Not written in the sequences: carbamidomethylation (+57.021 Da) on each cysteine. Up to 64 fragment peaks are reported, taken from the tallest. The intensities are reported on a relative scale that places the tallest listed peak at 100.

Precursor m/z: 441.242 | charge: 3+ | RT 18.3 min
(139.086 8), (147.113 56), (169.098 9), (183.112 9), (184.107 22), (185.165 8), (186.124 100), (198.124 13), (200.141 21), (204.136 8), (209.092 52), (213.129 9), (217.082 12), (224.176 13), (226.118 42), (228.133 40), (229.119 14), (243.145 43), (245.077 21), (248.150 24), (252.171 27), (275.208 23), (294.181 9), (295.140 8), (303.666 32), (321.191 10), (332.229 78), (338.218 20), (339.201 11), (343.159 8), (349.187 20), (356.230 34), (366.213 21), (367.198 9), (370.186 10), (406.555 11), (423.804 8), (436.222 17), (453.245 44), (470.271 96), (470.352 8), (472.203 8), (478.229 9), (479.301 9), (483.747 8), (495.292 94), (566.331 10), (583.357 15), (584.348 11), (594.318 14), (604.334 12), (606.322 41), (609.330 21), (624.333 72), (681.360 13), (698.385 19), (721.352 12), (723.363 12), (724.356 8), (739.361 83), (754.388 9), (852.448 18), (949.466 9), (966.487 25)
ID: NKINLDEYGKK - secure, 99%
PTMs: none | Formula: C58H96N16O19 | Monoisotopic mass: 1320.7038 Da | Explained intensity: 77% | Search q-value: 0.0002 | Observed mass: 1320.704 Da
Identified fragments: 147.113 y_1; 275.208 y_2; 332.229 y_3; 495.292 y_4; 248.150 y_4++; 624.333 y_5; 739.361 y_6; 370.186 y_6++; 852.448 y_7; 966.487 y_8; 483.747 y_8++; 604.334 y_10++; 243.145 b_2; 356.230 b_3; 470.271 b_4; 583.357 b_5; 698.385 b_6; 606.322 y_5-H2O; 303.666 y_5-H2O++; 721.352 y_6-H2O; 949.466 y_8-NH3; 226.118 b_2-NH3; 338.218 b_3-H2O; 339.201 b_3-NH3; 453.245 b_4-NH3; 566.331 b_5-NH3; 681.360 b_6-NH3; 186.124 internal GK; 200.141 internal IN-CO; 217.082 internal DE-CO; 228.133 internal IN; 229.119 internal LD; 245.077 internal DE; 343.159 internal NLD; 349.187 internal YGK; 472.203 internal NLDE; 478.229 internal EYGK

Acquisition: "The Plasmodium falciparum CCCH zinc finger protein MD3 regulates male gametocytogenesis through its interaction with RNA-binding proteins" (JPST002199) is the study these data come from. Experimental condition: organism: Plasmodium falciparum. Protease: trypsin. Fragmentation type: HCD.